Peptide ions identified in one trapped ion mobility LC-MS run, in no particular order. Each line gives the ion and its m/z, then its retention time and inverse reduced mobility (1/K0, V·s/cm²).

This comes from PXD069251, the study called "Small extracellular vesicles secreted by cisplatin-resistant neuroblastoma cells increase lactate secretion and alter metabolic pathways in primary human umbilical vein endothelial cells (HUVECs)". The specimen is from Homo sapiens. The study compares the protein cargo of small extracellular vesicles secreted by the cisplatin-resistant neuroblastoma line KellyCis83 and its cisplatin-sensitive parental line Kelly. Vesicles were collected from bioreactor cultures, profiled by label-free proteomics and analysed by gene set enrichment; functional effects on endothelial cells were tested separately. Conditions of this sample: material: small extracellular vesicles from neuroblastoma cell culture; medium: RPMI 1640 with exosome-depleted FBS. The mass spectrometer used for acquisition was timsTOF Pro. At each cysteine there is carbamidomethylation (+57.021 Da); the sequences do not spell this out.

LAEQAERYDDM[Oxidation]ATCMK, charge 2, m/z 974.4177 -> 1/K0 1.143, RT 17.8 min
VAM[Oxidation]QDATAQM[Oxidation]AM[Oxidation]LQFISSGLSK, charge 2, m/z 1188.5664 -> 1/K0 1.267, RT 37.6 min
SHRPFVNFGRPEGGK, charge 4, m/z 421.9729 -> 1/K0 0.783, RT 12.9 min
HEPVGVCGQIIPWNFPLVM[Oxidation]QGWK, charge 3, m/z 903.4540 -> 1/K0 0.985, RT 52.7 min
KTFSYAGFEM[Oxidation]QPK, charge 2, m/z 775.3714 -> 1/K0 1.031, RT 21.4 min
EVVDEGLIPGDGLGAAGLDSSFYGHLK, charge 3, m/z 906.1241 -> 1/K0 1.165, RT 47.1 min
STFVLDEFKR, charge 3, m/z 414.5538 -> 1/K0 0.738, RT 30.1 min
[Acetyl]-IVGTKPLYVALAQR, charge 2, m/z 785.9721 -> 1/K0 1.078, RT 44.4 min
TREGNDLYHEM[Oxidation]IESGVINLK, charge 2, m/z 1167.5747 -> 1/K0 1.239, RT 29.2 min
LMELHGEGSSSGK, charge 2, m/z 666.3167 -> 1/K0 0.962, RT 12.2 min
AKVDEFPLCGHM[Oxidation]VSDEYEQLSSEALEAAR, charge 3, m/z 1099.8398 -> 1/K0 1.083, RT 42.7 min
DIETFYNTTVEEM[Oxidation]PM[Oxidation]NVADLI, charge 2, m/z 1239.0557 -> 1/K0 1.271, RT 56.8 min
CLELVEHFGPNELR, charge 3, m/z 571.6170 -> 1/K0 0.850, RT 35.8 min
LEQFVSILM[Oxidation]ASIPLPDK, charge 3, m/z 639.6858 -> 1/K0 0.895, RT 56.7 min
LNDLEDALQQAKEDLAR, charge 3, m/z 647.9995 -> 1/K0 0.884, RT 43.7 min
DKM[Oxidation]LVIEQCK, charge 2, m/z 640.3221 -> 1/K0 0.925, RT 14.0 min
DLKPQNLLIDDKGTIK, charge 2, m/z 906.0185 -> 1/K0 1.122, RT 30.0 min
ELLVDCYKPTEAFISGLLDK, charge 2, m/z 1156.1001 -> 1/K0 1.306, RT 52.7 min
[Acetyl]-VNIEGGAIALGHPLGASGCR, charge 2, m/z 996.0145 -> 1/K0 1.269, RT 37.7 min
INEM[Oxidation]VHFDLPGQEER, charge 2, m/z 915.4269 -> 1/K0 1.074, RT 29.4 min
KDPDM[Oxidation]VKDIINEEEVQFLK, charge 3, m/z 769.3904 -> 1/K0 0.909, RT 39.9 min
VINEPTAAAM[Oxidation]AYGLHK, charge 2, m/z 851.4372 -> 1/K0 1.138, RT 23.4 min
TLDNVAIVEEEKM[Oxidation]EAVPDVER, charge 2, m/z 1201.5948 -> 1/K0 1.313, RT 32.3 min
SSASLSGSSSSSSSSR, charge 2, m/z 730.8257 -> 1/K0 0.978, RT 9.1 min
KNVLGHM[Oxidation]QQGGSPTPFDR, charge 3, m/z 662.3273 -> 1/K0 0.835, RT 14.9 min
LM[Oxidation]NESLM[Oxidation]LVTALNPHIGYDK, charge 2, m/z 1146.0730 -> 1/K0 1.295, RT 41.3 min
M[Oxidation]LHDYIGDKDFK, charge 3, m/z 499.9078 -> 1/K0 0.780, RT 18.5 min
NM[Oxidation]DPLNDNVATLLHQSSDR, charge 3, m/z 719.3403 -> 1/K0 0.967, RT 34.9 min
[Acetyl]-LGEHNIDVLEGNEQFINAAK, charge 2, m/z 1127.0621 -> 1/K0 1.267, RT 40.0 min
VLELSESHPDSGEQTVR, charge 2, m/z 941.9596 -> 1/K0 1.163, RT 19.3 min
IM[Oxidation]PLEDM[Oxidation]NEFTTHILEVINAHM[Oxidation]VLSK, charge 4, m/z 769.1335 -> 1/K0 0.994, RT 50.7 min
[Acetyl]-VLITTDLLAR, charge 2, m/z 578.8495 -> 1/K0 0.921, RT 53.4 min
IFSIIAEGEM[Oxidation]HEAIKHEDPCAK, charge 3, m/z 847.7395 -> 1/K0 1.048, RT 25.8 min
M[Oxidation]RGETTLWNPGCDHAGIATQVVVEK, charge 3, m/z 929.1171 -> 1/K0 0.996, RT 30.6 min
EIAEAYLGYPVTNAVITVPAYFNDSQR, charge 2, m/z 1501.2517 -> 1/K0 1.394, RT 54.5 min
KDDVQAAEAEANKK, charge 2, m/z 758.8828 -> 1/K0 1.010, RT 9.9 min
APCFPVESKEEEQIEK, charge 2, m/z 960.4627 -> 1/K0 1.128, RT 23.7 min
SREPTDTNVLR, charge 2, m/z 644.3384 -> 1/K0 0.943, RT 12.8 min
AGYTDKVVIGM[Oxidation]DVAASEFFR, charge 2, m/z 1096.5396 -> 1/K0 1.224, RT 40.5 min
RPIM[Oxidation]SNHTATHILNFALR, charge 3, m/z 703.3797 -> 1/K0 0.948, RT 25.1 min
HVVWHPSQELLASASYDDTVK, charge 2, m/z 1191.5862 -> 1/K0 1.240, RT 31.2 min
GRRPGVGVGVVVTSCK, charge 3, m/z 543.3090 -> 1/K0 0.802, RT 14.7 min